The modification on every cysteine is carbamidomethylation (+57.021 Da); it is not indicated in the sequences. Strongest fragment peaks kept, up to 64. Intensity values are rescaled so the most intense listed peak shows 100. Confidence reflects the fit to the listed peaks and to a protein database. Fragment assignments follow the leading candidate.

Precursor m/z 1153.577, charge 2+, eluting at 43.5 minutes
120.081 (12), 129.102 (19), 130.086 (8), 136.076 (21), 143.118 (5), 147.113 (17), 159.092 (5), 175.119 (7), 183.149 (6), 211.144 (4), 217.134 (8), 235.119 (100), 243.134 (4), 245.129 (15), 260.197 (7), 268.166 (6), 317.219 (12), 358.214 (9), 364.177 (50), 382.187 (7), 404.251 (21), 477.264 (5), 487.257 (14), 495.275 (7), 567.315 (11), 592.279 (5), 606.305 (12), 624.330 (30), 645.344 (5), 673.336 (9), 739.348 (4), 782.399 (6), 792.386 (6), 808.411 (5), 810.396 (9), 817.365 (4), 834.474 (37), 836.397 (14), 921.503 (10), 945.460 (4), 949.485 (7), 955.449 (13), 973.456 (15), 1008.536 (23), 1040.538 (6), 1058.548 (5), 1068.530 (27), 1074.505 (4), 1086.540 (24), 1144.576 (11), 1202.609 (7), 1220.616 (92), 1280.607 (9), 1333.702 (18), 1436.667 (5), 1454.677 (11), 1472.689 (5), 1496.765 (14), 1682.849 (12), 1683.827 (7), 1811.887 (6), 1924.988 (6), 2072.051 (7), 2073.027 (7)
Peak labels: 147.113 is y1 +K, 260.197 is y2 +L, 317.219 is y3 +G, 404.251 is y4 +S, 567.315 is y5 +Y, 624.330 is y6 +G, 834.474 is y8 +PL, 921.503 is y9 +S, 1008.536 is y10 +S, 1220.616 is y12 +PD, 1333.702 is y13 +I, 1496.765 is y14 +Y, 1811.887 is y16 +EW, 1924.988 is y17 +L, 2072.051 is y18 +F, 235.119 is b2 +HP, 382.187 is b3 +F, 495.275 is b4 +L, 810.396 is b6 +EW, 973.456 is b7 +Y, 1086.540 is b8 +I, 1472.689 is b12, 129.102 is y1-H2O, 130.086 is y1-NH3, 1202.609 is y12-H2O, 364.177 is b3-H2O, 477.264 is b4-H2O, 606.305 is b5-H2O, 792.386 is b6-H2O, 955.449 is b7-H2O, 1068.530 is b8-H2O, 1280.607 is b10-H2O, 1454.677 is b12-H2O, 782.399 is a6, 945.460 is a7, 1058.548 is a8, 1144.576 is prec-H2O²⁺, 183.149 is int IP-CO, 211.144 is int IP, 217.134 is int PF-CO, 243.134 is int LE, 245.129 is int PF, 268.166 is int PLG, 358.214 is int PFL, 487.257 is int PFLE, 592.279 is int LEWY, 673.336 is int PFLEW, 836.397 is int PFLEWY, 120.081 is imm F, 136.076 is imm Y, 159.092 is imm W
Possible identities: {"HPFLEWYIPDSSPLGYSGLK": "99%"}
Chemical formula: C111H156N24O30
Intensity explained: 91%
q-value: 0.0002
Source protein: Sulfotransferase (SULT1C, Q90WR6)
Location: 87-106
Taxon: Gallus gallus
Precursor neutral mass: 2305.139 Da

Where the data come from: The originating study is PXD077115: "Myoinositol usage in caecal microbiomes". Material from Gallus gallus was analysed. Experimental condition: material: enrichment culture cell pellet from caecal digesta; treatment: 13C-labelled myo-inositol, 1 mM; dose: 1 mM; time: 8 hour incubation; medium: anaerobic minimal medium, 39 °C. The peptides result from digestion with trypsin. The fragmentation method was HCD, and the measurements were made on Q Exactive HF.